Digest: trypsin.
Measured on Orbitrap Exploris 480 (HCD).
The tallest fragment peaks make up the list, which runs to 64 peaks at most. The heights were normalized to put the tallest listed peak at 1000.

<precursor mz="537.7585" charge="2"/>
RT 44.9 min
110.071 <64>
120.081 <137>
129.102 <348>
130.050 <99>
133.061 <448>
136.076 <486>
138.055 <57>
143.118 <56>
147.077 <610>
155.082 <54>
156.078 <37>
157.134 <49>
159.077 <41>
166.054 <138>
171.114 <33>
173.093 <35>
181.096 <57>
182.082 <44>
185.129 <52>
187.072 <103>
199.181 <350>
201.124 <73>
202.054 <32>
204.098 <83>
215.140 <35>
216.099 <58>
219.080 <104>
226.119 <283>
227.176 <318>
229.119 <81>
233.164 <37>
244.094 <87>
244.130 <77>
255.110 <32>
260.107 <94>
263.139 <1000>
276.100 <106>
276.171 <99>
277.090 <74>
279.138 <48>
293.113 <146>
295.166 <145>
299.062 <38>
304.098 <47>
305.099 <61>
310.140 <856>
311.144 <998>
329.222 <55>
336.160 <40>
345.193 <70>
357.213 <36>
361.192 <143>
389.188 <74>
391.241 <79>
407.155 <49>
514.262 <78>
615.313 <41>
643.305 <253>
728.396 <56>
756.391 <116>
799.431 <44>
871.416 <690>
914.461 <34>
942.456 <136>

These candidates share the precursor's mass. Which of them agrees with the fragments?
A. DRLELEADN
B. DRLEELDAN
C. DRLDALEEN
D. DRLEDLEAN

Answer: B
Matched b and y fragment ions: 4 for A, 7 for B, 2 for C and 5 for D.

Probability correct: 99%
Annotation: {"y1": 133.061, "y2-NH3": 187.072, "y2": 204.098, "b2-NH3": 255.110, "b4": 514.262, "a5": 615.313, "b5": 643.305, "a6": 728.396, "b6": 756.391, "b7": 871.416, "a8": 914.461, "b8": 942.456}